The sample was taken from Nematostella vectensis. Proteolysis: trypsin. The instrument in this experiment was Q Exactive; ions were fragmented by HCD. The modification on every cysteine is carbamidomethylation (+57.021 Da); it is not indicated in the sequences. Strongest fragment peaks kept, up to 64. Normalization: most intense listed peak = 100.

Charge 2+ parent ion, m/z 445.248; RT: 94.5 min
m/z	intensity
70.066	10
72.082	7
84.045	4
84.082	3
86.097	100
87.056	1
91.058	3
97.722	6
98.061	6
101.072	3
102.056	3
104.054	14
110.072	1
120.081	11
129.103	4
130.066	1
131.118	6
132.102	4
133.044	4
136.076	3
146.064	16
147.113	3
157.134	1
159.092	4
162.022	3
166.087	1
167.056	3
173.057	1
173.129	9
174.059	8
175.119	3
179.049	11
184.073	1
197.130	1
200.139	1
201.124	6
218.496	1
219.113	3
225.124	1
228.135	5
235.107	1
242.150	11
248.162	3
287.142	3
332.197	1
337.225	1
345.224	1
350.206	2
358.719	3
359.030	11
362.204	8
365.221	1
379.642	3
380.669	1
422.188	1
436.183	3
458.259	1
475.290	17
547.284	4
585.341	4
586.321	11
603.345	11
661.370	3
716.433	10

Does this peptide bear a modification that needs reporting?
Modified: yes (acetylation on the N-terminus).

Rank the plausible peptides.
[+42.0106]-MLQLNTK
Reliability: near certain

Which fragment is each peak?
y1 147.113 | y2 248.162 | y3 362.204 | y4 475.290 | y5 603.345 | y6 716.433 | y6^2 358.719 | b1 174.059 | b2 287.142 | y1-H2O 129.103 | y4-NH3 458.259 | y5-H2O 585.341 | y5-NH3 586.321 | y6-NH3^2 350.206 | a1 146.064 | internal LN-CO 200.139 | internal LN 228.135 | internal LQ 242.150 | Q-NH3 immonium 84.045 | K-NH3 immonium 84.082 | L/I immonium 86.097 | N immonium 87.056 | Q immonium 101.072 | M immonium 104.054

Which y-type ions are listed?
y1, y2, y3, y4, y5 and y6.

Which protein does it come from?
Thioredoxin (NEMVEDRAFT_v1g236543, A7RQN2), residues 1 to 7.